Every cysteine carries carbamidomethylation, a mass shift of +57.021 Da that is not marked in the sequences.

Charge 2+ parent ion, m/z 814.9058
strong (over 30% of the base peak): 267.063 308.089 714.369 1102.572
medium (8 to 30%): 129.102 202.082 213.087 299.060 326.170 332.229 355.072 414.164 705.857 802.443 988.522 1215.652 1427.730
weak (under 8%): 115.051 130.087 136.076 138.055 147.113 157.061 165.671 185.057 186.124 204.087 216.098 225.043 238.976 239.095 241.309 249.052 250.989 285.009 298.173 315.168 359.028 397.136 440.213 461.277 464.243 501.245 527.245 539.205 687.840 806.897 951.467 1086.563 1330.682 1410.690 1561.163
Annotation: 147.113 y1+, 332.229 y3+, 461.277 y4+, 802.443 y7+, 988.522 y8+, 1102.572 y9+, 1215.652 y10+, 1330.682 y11+, 1427.730 y12+, 714.369 y12++, 202.082 b2+, 414.164 b4+, 527.245 b5+, 129.102 y1-H2O+, 130.087 y1-NH3+, 705.857 y12-NH3++, 185.057 b2-NH3+, 397.136 b4-NH3+, 186.124 int GK, 213.087 int PD, 315.168 int EGK, 326.170 int PDI, 440.213 int NPDI
Sequence: SNPDINWNNLEGKK, probability 99%
Precursor error: +1.0 ppm | Intensity explained: 66% | Bonds covered: 9 of 13 | Observed mass: 1627.797 Da

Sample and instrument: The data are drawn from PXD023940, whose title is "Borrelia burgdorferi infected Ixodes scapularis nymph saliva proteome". Recorded for this sample: organism: Ixodes scapularis; material: saliva. Proteins were subjected to digestion with trypsin. Analysis was carried out on Q Exactive.